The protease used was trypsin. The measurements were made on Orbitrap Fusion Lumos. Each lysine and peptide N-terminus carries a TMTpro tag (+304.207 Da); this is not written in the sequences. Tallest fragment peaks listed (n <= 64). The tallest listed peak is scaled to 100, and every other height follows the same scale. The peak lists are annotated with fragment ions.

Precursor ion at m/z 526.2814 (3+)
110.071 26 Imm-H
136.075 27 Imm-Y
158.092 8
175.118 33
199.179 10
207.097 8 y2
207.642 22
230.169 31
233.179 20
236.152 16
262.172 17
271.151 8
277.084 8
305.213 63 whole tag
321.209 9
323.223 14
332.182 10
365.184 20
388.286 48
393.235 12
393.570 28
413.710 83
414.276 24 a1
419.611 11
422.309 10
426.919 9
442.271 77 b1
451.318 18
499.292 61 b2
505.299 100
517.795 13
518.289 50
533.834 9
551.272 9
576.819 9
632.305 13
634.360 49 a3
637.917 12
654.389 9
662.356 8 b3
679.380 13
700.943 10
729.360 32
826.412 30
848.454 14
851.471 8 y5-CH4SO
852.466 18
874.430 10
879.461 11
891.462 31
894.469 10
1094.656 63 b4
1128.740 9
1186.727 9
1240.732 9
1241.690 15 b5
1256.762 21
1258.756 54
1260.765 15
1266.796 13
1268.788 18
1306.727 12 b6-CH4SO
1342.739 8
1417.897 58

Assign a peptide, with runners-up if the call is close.
HGYKM(ox)ETS - near certain, 98%

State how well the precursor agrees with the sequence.
Error in ppm: +0.7 (calculated m/z 526.2810).

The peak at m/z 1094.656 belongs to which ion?
The annotation at m/z 1094.656 is b4, which stands for the first 4 residues (HGYK), charge 1+.

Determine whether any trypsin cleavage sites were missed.
1, on the C-terminal side of K4.